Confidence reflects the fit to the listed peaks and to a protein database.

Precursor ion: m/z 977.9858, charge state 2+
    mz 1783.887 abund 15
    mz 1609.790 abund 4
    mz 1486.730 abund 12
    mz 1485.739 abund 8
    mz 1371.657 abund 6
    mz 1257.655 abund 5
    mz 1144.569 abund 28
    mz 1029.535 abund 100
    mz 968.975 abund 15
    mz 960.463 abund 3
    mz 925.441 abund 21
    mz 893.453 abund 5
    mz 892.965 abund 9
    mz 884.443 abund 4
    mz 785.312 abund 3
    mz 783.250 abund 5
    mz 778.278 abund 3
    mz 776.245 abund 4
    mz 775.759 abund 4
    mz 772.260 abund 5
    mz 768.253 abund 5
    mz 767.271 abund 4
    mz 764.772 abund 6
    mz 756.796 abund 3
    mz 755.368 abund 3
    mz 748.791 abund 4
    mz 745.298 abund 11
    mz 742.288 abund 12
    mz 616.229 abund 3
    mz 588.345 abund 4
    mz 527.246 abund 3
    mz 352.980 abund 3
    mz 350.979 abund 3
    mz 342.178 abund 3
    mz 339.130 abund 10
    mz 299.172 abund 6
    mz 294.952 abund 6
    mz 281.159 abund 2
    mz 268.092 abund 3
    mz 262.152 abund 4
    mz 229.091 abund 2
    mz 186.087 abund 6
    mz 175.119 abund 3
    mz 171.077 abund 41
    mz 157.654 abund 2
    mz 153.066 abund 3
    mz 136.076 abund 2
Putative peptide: [Acetyl]-ENALNNLDPNTELNVSR - 0.90
Modified residues: acetylation on the N-terminus | Chemical formula: C80H131N25O32 | Monoisotopic mass: 1953.9392 Da | Precursor error: +9.1 ppm | Matched intensity: 53% | From protein: Dystrobrevin alpha (DTNA, Q9Y4J8) | Protein's organism: Homo sapiens
Assignments: 1029.535 -> y9; 1144.569 -> y10; 1783.887 -> y16; 968.975 -> precursor-H2O++; 1486.730 -> y13 isotope; 339.130 -> b3-H2O; 1485.739 -> y13; 299.172 -> int NAL; 186.087 -> int NA; 1257.655 -> y11; 262.152 -> y2; 588.345 -> y5; 268.092 -> b2-H2O; 175.119 -> y1; 342.178 -> int LNN

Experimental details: Origin (species): Homo sapiens. Proteolysis: trypsin. Fragmentation was carried out by HCD.